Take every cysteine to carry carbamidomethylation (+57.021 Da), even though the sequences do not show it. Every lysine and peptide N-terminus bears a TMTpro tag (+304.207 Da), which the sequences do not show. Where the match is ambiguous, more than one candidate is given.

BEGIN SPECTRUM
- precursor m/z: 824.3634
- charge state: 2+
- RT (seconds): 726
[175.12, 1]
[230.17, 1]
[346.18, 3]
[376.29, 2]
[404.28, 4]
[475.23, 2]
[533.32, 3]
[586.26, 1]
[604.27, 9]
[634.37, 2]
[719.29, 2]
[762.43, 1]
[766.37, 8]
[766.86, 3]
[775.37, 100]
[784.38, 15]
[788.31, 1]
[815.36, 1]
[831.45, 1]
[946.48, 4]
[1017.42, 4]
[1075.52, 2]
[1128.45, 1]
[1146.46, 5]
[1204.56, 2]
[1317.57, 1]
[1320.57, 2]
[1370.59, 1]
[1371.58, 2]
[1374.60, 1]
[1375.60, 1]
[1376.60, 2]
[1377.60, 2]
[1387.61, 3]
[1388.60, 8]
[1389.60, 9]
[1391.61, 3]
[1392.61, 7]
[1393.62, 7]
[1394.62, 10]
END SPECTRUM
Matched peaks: y1 +R = 175.12; y3 +NG = 346.18; y4 +E = 475.23; y5 +E = 604.27; y6 +D = 719.29; b1 +V = 404.28; b2 +E = 533.32; b3 +T = 634.37; b4 +Q = 762.43; y5-18 = 586.26; y7-98 = 788.31; y9-98 = 1017.42; y10-98 = 1146.46; b5-98 = 831.45; b6-98 = 946.48; b7-98 = 1075.52; b8-98 = 1204.56; a1 = 376.29; parent-98^2 = 775.37; parent-18^2 = 815.36
Putative peptide: VETQS[+79.9663]DEENGR
Confidence in the match: almost certain
Chemical formula: C56[13C]7H104N17[15N]2O30P
Theoretical neutral mass: 1646.7110 Da
Share of listed intensity explained: 63%
Cleavages seen: 9 of 10
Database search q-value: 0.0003
From protein: DNA-binding protein Ikaros (IKZF1, Q13422)
Position in protein: 59-69
Stretches of unproven order: N9-G10

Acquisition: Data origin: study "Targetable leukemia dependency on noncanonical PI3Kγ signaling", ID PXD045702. Taxon: Homo sapiens. The sample: extract: phosphopeptide enrichment (Fe-NTA). Protein digestion was performed with trypsin. The fragmentation method was HCD, and the measurements were made on Orbitrap Fusion Lumos.